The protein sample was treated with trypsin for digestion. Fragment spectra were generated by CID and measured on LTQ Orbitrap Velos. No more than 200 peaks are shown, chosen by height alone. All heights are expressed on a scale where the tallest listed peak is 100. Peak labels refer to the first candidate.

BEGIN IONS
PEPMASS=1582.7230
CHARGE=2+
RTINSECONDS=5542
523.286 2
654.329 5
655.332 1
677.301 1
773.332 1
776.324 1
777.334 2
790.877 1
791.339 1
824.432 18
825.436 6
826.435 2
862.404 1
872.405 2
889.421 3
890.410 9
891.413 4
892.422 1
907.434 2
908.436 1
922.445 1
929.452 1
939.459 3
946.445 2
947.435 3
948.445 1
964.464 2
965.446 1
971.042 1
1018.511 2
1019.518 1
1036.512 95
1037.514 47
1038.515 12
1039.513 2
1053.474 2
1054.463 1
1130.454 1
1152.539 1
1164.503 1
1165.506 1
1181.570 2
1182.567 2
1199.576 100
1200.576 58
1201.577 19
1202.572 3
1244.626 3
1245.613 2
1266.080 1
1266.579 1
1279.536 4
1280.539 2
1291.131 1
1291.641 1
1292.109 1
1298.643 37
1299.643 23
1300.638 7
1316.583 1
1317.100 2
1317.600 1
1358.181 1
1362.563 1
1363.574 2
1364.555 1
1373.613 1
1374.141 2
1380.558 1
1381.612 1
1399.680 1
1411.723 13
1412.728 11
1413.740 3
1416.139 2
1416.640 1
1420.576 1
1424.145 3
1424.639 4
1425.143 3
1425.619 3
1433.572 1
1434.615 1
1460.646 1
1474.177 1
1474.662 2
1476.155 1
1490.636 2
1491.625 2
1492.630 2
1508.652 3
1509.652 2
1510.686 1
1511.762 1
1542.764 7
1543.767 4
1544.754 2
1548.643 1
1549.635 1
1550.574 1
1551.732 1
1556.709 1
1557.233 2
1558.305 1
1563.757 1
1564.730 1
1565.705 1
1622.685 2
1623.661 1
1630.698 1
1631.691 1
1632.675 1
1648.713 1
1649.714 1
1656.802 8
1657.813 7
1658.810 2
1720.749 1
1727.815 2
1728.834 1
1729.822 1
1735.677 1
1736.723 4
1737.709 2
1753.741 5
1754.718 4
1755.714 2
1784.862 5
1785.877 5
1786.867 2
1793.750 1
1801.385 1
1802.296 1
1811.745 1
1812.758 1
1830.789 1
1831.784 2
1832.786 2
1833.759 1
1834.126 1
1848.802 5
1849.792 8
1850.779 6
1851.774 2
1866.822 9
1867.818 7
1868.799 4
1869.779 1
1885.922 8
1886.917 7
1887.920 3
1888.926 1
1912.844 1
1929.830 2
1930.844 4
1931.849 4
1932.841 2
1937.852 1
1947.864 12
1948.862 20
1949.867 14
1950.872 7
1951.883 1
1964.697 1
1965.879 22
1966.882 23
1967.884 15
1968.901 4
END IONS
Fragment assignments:
y5	523.286
y6 +M	654.329
y8 +GI	824.432
y9 +D	939.459
y10 +P	1036.512
y11 +Y	1199.576
y12 +V	1298.643
y13 +I	1411.723
y14 +M	1542.764
y15 +N	1656.802
y17 +GA	1784.862
y18 +T	1885.922
y25++	1266.080
y26++ +T	1316.583
y27++ +N	1373.613
y28++ +T	1424.145
b9	907.434
b10 +G	964.464
b12 +PC	1164.503
b13 +D	1279.536
b16 +TGA	1508.652
b17 +N	1622.685
b18 +M	1753.741
b19 +I	1866.822
b20 +V	1965.879
y9-NH3	922.445
y10-H2O	1018.511
y11-H2O	1181.570
b8-NH3	777.334
b9-H2O	889.421
b9-NH3	890.410
b10-H2O	946.445
b10-NH3	947.435
b14-H2O	1362.563
b14-NH3	1363.574
b15-NH3	1420.576
b16-H2O	1490.636
b16-NH3	1491.625
b18-NH3	1736.723
b19-H2O	1848.802
b19-NH3	1849.792
b20-H2O	1947.864
b20-NH3	1948.862
y6 isotope	655.332
y8 isotope	825.436
y8 2nd isotope	826.435
b9-NH3 isotope	891.413
b9-NH3 2nd isotope	892.422
b9 isotope	908.436
b10-NH3 isotope	948.445
y10-H2O isotope	1019.518
y10 isotope	1037.514
y10 2nd isotope	1038.515
y10 3rd isotope	1039.513
b12 isotope	1165.506
y11-H2O isotope	1182.567
y11 isotope	1200.576
y11 2nd isotope	1201.577
y11 3rd isotope	1202.572
y25++ isotope	1266.579
b13 isotope	1280.539
y12 isotope	1299.643
y12 2nd isotope	1300.638
y13 isotope	1412.728
y13 2nd isotope	1413.740
y28++ isotope	1424.639
y28++ 2nd isotope	1425.143
b16-NH3 isotope	1492.630
b16 isotope	1509.652
y14 isotope	1543.767
y15 isotope	1657.813
y15 2nd isotope	1658.810
y17 isotope	1785.877
y17 2nd isotope	1786.867
b19 isotope	1867.818
y18 isotope	1886.917
y18 2nd isotope	1887.920
y18 3rd isotope	1888.926
b20-NH3 isotope	1949.867
b20-NH3 2nd isotope	1950.872
b20-NH3 3rd isotope	1951.883
b20 isotope	1966.882
b20 2nd isotope	1967.884
b20 3rd isotope	1968.901
Likeliest peptide: FAVTNTGCLGPCDTGANMIVYPDGIMYGGVK (99%)
Mods: none
Elemental formula: C138H214N34O43S4
Error: -5.4 ppm
Share of listed intensity explained: 86%
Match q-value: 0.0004
Precursor neutral mass: 3163.431 Da
Order not fixed by the main ion series: F1-V3, G7-L9, P11-C12, G15-A16, G24-I25, Y27-K31